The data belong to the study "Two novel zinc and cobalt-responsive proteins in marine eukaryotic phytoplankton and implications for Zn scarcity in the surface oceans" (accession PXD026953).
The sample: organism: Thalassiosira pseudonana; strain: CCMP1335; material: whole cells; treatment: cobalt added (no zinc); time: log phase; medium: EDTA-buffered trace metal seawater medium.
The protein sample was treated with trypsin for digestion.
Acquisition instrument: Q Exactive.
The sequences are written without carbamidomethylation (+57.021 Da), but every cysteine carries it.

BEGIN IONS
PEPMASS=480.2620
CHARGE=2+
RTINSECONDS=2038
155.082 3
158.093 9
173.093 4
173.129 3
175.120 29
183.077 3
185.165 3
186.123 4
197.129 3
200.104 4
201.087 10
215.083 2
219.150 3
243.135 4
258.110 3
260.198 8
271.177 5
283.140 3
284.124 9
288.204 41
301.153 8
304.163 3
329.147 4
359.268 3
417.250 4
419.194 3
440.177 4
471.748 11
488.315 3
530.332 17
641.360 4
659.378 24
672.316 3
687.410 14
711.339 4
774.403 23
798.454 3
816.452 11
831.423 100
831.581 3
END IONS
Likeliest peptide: KGDPHHLR
Probability: 99%
PTMs: none; Mass error: -0.3 ppm; Explained intensity: 67%; Cleavages seen: 5 of 7; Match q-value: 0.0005; Precursor neutral mass: 958.509 Da; Residues the ladder does not order: P4-H6
Peak annotations: 158.093 y1-NH3; 175.120 y1; 186.123 b2; 271.177 y2-NH3; 283.140 b3-H2O; 284.124 b3-NH3; 288.204 y2; 301.153 b3; 471.748 precursor-NH3^2; 659.378 y5; 672.316 b6; 774.403 y6; 831.423 y7